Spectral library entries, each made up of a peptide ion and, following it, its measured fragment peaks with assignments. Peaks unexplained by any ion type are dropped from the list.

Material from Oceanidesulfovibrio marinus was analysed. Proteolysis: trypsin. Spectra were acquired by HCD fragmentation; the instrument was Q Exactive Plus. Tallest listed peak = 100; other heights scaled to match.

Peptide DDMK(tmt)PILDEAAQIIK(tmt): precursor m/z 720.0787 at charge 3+
(101.071, 5) = immonium Q
(183.149, 15) = int. PI-CO
(200.103, 9) = int. AQ
(211.144, 13) = int. PI
(229.118, 4) = int. LD
(230.170, 19) = whole tag
(245.077, 7) = int. DE
(316.113, 9) = int. DEA
(324.227, 6) = int. PIL
(376.275, 53) = y1
(408.709, 5) = b5²⁺
(439.255, 15) = int. PILD
(489.359, 100) = y2
(521.792, 7) = b7²⁺
(568.297, 5) = int. PILDE
(602.443, 35) = y3
(643.828, 14) = b9²⁺
(679.346, 16) = b10²⁺
(713.476, 8) = y4-NH3
(714.865, 6) = b11²⁺
(715.372, 8) = b11²⁺ M+1
(730.501, 17) = y4
(801.538, 12) = y5
(929.495, 8) = b6
(1042.581, 6) = b7
(1157.605, 5) = b8
Confidence: 0.99

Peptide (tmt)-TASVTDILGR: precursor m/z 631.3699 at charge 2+
(112.087, 12) = immonium R-NH3
(158.092, 16) = y1-NH3
(175.119, 80) = y1
(215.113, 16) = y2-NH3
(230.170, 100) = whole tag
(331.217, 16) = b1
(402.254, 10) = b2
(458.308, 71) = y4
(588.357, 9) = b4
(622.364, 20) = p-H2O²⁺
(804.429, 61) = b6
(917.514, 14) = b7
(931.520, 10) = y9
Confidence: 0.99